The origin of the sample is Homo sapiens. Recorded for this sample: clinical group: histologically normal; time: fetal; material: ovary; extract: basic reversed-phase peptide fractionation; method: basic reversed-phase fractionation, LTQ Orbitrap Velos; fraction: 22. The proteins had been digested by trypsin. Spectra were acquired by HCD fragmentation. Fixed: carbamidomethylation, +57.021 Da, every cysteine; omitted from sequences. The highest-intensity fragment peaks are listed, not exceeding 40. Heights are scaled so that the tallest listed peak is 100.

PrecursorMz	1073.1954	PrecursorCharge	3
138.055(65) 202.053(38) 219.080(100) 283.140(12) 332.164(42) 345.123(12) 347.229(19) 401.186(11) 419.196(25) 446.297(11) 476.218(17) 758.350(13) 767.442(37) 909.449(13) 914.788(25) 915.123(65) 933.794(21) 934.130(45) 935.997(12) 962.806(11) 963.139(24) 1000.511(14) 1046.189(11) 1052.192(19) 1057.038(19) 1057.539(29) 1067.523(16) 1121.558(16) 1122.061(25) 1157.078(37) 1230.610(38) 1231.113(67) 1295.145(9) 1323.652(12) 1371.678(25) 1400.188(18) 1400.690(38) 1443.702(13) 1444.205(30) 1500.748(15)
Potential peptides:
- AM[Oxidation]LSGPGQFAENETNEVNFREIPSHVLSK: 90%
Chemical formula: C139H217N39O47S | Calculated mass: 3216.5510 Da | Error: +4.2 ppm | Matched intensity: 65% | Organism: Homo sapiens | Stretches of unproven order: A1-M2, P6-Q8, N12-I22, P23-H25, L27-K29
Fragment annotation: 219.080 b2, 283.140 internal PGQ, 332.164 b3, 347.229 y3, 401.186 b4-H2O, 419.196 b4, 446.297 y4, 476.218 b5, 758.350 b8, 767.442 y7, 962.806 y26(3+), 963.139 y26(3+) M+1, 1057.038 y18(2+), 1057.539 y18(2+) M+1, 1067.523 precursor-NH3(3+), 1121.558 y19(2+), 1122.061 y19(2+) M+1, 1157.078 y20(2+), 1230.610 y21(2+), 1231.113 y21(2+) M+1, 1371.678 y24(2+), 1400.188 y25(2+), 1400.690 y25(2+) M+1, 1443.702 y26(2+), 1444.205 y26(2+) M+1